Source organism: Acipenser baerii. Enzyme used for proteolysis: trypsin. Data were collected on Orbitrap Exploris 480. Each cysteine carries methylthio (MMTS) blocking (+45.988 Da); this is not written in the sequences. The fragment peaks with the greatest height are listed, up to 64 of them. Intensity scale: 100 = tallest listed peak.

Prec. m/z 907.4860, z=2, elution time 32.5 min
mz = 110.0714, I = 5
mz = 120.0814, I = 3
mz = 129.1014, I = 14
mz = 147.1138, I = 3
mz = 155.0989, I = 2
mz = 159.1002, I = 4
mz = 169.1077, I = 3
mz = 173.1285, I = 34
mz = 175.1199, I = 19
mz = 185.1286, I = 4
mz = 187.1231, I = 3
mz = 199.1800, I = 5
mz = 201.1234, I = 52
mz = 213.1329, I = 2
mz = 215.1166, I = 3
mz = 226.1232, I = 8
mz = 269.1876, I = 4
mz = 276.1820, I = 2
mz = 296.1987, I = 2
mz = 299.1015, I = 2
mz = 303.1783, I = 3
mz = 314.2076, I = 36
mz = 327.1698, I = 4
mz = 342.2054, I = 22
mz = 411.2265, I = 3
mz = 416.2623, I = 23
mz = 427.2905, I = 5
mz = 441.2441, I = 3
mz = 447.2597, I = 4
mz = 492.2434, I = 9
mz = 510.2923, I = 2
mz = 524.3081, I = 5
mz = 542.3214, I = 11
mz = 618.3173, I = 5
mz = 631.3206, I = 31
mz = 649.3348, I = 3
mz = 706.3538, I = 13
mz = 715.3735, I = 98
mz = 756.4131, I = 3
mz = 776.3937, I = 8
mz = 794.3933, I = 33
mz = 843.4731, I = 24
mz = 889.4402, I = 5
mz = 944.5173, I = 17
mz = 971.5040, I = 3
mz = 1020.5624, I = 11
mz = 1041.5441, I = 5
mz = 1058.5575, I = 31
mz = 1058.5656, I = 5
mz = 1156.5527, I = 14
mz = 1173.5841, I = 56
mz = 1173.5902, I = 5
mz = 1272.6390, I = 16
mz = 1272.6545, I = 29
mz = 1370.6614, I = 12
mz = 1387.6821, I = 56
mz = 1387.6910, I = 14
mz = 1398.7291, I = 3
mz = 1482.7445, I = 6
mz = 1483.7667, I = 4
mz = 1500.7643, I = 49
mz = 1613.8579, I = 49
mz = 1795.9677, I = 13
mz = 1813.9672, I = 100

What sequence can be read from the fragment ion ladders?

In neutral form, the 2+ precursor at m/z 907.4860 has a mass of 1812.957 Da.

y ladder, read from the C-terminal end, beginning with water plus a proton (19.018):
y1 175.1199: +156.1021 = R
y2 303.1783: +128.0584 = Q
y3 416.2623: +113.0840 = L/I
y5 618.3173: +202.0550 = a gap that fits D + S (order open)
y6 715.3735: +97.0562 = P
y7 843.4731: +128.0996 = K
y8 944.5173: +101.0442 = T
y9 1058.5575: +114.0402 = N
y10 1173.5841: +115.0266 = D
y11 1272.6545: +99.0704 = V
y12 1387.6821: +115.0276 = D
y13 1500.7643: +113.0822 = L/I
y14 1613.8579: +113.0936 = L/I
From the last y ion up to MH+: 200.11 = a gap that fits L/I + S, or T + V (order open)

b fragments, read from the N-terminus, starting with one proton (1.007):
b2 201.1234: +200.1161 = a gap that fits L/I + S, or T + V (order open)
b3 314.2076: +113.0842 = L/I
b4 427.2905: +113.0829 = L/I
b5 542.3214: +115.0309 = D
b7 756.4131: +214.0917 = a gap that fits D + V (order open)
b9 971.5040: +215.0909 = a gap that fits N + T, or Q + S (order open)

What the steps support is [gap 200.1161]LLDVDNTKP[gap 202.0550]LQR; they leave the rest open. L stands for leucine or isoleucine, which have the same mass.

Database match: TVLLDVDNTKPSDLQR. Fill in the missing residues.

200.1161 Da is TV, whose residues add up to 200.116.
202.0550 Da is SD, whose residues add up to 202.059.
Total: 1812.958 Da calculated, 1812.957 Da from the precursor.

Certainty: very strong
Fragment assignments: 175.12 (y1), 303.18 (y2), 416.26 (y3), 618.32 (y5), 715.37 (y6), 843.47 (y7), 944.52 (y8), 1058.56 (y9), 1173.58 (y10), 1272.65 (y11), 1387.68 (y12), 1500.76 (y13), 1613.86 (y14), 201.12 (b2), 314.21 (b3), 427.29 (b4), 542.32 (b5), 756.41 (b7), 971.50 (b9), 1156.55 (y10-NH3), 1370.66 (y12-NH3), 1482.74 (y13-H2O), 296.20 (b3-H2O), 524.31 (b5-H2O), 173.13 (a2), 1813.97 (precursor), 342.21 (LLD internal), 441.24 (NTKP internal)